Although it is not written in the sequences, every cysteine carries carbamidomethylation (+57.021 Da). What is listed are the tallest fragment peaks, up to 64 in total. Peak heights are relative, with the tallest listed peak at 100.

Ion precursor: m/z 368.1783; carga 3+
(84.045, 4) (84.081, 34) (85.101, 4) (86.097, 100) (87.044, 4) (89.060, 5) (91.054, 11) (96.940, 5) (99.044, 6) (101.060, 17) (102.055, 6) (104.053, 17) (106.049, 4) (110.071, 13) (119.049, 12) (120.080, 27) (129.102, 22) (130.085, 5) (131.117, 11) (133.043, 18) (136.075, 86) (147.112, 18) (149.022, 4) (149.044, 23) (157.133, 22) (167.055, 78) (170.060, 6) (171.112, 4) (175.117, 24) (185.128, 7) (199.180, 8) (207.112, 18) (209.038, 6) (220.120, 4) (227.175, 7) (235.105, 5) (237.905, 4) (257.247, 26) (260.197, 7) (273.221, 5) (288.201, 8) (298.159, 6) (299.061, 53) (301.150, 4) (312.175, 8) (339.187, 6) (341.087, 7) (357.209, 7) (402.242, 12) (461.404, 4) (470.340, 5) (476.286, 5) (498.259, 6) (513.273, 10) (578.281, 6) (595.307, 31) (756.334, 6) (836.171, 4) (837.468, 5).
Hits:
  YAICPWHR (confidence 99%)
PTMs: only the fixed ones
Chemical formula: C51H71N15O11S
Mass error: -4.3 ppm
Bonds covered: 5 of 7
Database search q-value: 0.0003
Source protein: Alpha,alpha-trehalose-phosphate synthase (UDP-forming) (NITMOv2_2494, A0A0K2GE99)
Protein's organism: Nitrospira moscoviensis
Measured neutral mass: 1101.513 Da
Residues the ladder does not order: Y1-A2, I3-C4
Peak labels:
  86.10 immonium L/I
  110.07 immonium H
  133.04 immonium C(cam)
  136.08 immonium Y
  175.12 y1
  207.11 a2
  235.11 b2
  298.16 y4 2+
  312.18 y2
  498.26 y3
  578.28 y4-NH3
  595.31 y4

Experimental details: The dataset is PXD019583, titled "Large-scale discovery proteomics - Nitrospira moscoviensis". The material is from Nitrospira moscoviensis. Sample conditions: run type: fraction series; strain: M-1; genome: NZ_CP011801.1; material: cells; medium: NOB mineral salts medium with nitrite; setting: membrane bioreactor, steady state; extract: soluble protein fraction, high pH reversed-phase fractionated; fraction: high pH fraction 5. The proteins had been digested by trypsin. Measurements were performed with Q Exactive as the instrument.